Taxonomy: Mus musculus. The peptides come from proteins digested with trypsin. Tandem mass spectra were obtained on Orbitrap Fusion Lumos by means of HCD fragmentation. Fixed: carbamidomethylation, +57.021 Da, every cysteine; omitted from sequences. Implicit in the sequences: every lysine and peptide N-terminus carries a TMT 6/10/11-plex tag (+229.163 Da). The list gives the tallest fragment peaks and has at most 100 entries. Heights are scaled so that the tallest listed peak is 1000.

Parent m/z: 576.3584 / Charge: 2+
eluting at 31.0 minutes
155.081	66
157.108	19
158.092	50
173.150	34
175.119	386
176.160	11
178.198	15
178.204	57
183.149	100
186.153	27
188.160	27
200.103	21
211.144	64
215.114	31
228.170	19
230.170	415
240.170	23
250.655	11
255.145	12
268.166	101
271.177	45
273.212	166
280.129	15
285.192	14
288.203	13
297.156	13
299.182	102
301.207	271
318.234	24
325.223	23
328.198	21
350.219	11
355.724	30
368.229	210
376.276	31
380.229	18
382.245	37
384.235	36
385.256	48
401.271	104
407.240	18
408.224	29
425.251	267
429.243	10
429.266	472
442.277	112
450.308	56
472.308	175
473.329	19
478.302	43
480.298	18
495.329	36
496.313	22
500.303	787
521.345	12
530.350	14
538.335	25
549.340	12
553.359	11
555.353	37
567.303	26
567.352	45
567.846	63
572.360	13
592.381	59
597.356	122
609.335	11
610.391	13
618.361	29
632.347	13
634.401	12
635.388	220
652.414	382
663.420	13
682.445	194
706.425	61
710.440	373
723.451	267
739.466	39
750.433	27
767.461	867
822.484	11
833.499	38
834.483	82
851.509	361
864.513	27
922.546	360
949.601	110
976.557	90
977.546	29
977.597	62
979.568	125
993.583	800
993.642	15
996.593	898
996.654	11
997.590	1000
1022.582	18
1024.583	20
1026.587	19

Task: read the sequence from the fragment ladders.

Precursor m/z 576.3584 at 2+ works out to 1150.702 Da neutral mass.

From the C-terminus, the y series, with water plus one proton (19.018) as its origin:
y1 175.119: +156.101 = R
y2 288.203: +113.084 = L/I
y3 385.256: +97.053 = P
y4 442.277: +57.021 = G
y6 652.414: +210.137 = a gap that fits L/I + P (order open)
y7 723.451: +71.037 = A
y8 851.509: +128.058 = Q
Subtracting the last y ion from MH+: 300.20 = A with the terminal +229.16

The b-ion series, read from the N-terminus, with a start of 1.007 (one proton):
b1 301.207: +300.200 = A with the terminal +229.16
b2 429.266: +128.059 = Q
b3 500.303: +71.037 = A
b4 597.356: +97.053 = P
b5 710.440: +113.084 = L/I
b6 767.461: +57.021 = G
b7 864.513: +97.052 = P
b8 977.597: +113.084 = L/I
Subtracting water and the last b ion from MH+: 156.10 = R

The sequence assigned to this spectrum is AQAPLGPLR, and its computed mass is 1150.703 Da. The masses do not tell L from I, so that choice is not read from the ladders.

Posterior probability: 0.99
Fragment matches: y1 (175.119); y2 (288.203); y3 (385.256); y4 (442.277); y6 (652.414); y7 (723.451); y8 (851.509); b1 (301.207); b2 (429.266); b3 (500.303); b4 (597.356); b5 (710.440); b6 (767.461); b7 (864.513); b8 (977.597); y1-H2O (157.108); y1-NH3 (158.092); y2-NH3 (271.177); y3-NH3 (368.229); y4-NH3 (425.251); y5-NH3 (538.335); y6-NH3 (635.388); y7-NH3 (706.425); y8-NH3 (834.483); b6-NH3 (750.433); a1 (273.212); a2 (401.271); a3 (472.308); a5 (682.445); a6 (739.466); a8 (949.601); parent-H2O 2+ (567.352); parent-NH3 2+ (567.846); int. GP (155.081); int. PL-CO (183.149); int. QA (200.103); int. PL (211.144); int. PLG (268.166); int. QAP (297.156); int. PLGPL (478.302); cleaved tag (230.170)